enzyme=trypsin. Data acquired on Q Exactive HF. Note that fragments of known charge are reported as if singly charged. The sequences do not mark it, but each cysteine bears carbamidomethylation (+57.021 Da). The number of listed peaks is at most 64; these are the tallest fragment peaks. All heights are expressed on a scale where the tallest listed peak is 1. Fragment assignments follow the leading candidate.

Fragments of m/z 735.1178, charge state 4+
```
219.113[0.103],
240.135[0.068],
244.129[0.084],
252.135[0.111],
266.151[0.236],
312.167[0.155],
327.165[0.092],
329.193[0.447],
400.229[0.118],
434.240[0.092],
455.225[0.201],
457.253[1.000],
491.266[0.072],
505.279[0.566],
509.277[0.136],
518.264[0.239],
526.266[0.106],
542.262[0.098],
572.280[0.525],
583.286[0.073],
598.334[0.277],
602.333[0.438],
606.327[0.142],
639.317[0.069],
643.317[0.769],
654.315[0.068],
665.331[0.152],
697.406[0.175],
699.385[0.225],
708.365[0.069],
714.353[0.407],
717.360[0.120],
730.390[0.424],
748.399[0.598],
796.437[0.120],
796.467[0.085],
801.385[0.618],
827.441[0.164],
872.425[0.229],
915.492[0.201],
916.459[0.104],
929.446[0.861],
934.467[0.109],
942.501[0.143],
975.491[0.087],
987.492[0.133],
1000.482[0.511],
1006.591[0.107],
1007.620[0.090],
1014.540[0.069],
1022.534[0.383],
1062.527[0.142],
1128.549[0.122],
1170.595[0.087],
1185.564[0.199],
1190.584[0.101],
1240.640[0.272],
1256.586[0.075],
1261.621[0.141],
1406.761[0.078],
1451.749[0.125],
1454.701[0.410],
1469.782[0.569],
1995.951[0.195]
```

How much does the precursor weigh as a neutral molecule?
It is 2936.442 Da, since (m/z − 1.00728) × 4 gives that value.

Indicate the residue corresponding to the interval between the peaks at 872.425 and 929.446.
The residue matching the gap of 57.021 is glycine (G), residue mass 57.021.

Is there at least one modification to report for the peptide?
Negative.

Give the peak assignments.
329.193 is y3 +PGR; 400.229 is y4 +A; 457.253 is y5 +G; 572.280 is y6 +D; 643.317 is y7 +A; 714.353 is y8 +A; 801.385 is y9 +S; 872.425 is y10 +A; 929.446 is y11 +G; 1000.482 is y12 +A; 1128.549 is y13 +Q; 1185.564 is y14 +G; 1454.701 is y17 +PTA; 1995.951 is y22; 717.360 is y32^4; 244.129 is b3 +AAT; 509.277 is b6 +PPA; 606.327 is b7 +P; 748.399 is b9 +AA; 942.501 is b11 +PP; 312.167 is y3-NH3; 491.266 is b6-H2O; 730.390 is b9-H2O; 827.441 is b10-H2O; 219.113 is internal FA; 240.135 is internal APA; 266.151 is internal PPA; 327.165 is internal PTAG; 434.240 is internal PPAPA; 455.225 is internal PTAGQ; 505.279 is internal PPAPAA; 518.264 is internal PPPPE; 526.266 is internal PTAGQA; 542.262 is internal PPEFA; 639.317 is internal PPPEFA; 665.331 is internal PPPPEF

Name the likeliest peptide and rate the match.
AATPPAPAAPPPPEFAPTAGQAGASAADGAPGR 99%